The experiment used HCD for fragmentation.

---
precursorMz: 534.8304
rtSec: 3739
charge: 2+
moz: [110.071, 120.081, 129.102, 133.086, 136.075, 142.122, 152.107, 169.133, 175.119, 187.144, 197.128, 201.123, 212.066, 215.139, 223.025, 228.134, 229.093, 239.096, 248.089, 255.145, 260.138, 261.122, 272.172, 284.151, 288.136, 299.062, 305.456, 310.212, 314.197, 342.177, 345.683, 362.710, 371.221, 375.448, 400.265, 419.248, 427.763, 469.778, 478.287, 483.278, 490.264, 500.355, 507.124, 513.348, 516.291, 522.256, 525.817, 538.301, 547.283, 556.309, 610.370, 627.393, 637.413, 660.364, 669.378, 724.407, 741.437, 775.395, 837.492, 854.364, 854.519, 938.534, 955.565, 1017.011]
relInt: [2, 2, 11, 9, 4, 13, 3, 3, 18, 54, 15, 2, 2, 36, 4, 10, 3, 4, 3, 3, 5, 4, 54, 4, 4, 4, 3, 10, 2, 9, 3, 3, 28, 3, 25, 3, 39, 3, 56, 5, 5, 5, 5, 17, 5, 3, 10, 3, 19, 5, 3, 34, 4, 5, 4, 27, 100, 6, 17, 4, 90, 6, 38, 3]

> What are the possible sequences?
ITINNLKPR
Probability: 99%

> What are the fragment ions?
175.12 y1
187.14 a2
197.13 b2-H2O
215.14 b2
228.13 int IN
229.09 int NN
255.15 y2-NH3
272.17 y2
310.21 b3-H2O
314.20 y5++
342.18 int INN
362.71 y6-NH3++
371.22 y6++
400.27 y3
419.25 y7-NH3++
427.76 y7++
469.78 y8-NH3++
478.29 y8++
513.35 y4
538.30 b5-H2O
556.31 b5
610.37 y5-NH3
627.39 y5
724.41 y6-NH3
741.44 y6
837.49 y7-NH3
854.52 y7
938.53 y8-NH3
955.57 y8

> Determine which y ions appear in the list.
y1, y2, y3, y4, y5, y6, y7 and y8.

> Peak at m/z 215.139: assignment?
At m/z 215.139 the ion is b2, which denotes the first 2 residues (IT), charge 1+.